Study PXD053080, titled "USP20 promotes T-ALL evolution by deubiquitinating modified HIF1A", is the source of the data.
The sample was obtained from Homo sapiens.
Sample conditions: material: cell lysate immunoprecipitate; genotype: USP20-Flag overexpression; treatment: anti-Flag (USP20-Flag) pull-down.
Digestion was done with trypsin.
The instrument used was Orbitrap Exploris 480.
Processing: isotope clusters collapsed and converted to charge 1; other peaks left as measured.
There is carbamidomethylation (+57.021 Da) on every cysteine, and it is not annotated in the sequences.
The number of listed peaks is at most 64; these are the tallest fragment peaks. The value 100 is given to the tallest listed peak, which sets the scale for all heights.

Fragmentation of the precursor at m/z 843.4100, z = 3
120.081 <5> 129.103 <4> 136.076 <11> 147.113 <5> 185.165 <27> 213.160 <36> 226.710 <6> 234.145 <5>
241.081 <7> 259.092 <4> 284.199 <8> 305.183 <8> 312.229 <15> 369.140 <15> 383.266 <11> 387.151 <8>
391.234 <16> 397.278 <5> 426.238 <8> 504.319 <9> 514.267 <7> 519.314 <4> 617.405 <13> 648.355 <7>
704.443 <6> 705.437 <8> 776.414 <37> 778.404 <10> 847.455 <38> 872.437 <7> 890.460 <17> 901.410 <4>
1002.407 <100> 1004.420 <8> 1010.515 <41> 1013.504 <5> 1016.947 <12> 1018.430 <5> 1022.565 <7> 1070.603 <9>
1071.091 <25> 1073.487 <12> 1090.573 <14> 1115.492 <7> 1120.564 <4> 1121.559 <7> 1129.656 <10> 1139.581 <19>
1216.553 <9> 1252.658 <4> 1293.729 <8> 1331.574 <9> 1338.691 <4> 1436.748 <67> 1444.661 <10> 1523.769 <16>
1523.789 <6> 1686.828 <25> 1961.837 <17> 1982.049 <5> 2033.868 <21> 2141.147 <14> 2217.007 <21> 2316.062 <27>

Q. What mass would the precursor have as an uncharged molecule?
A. Multiplying (m/z − 1.00728) by 3 gives a neutral mass of 2527.208 Da.

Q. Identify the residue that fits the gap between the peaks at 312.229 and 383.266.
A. The step is 71.037; alanine (A) has residue mass 71.037 and matches it.

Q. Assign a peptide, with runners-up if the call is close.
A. VLVALACDLELDTLPCCAETHK (0.99)

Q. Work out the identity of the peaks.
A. 1002.407 [y8] | 213.160 [b2] | 2316.062 [y20] | 185.165 [a2] | 2217.007 [y19] | 1961.837 [y16] | 312.229 [b3] | 1073.487 [y18^2+] | 1016.947 [y17^2+] | 383.266 [b4] | 1444.661 [y12] | 1331.574 [y11] | 1216.553 [y10] | 284.199 [LVA internal] | 1115.492 [y9] | 514.267 [y4] | 397.278 [LVAL internal] | 147.113 [y1] | 901.410 [y15^2+] | 129.103 [y1-H2O]

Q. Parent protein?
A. E3 ubiquitin-protein ligase HERC2 (HERC2, O95714), residues 3849 to 3870.

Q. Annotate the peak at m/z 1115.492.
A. What appears at m/z 1115.492 is y9, namely the last 9 residues (LPCCAETHK), charge 1+.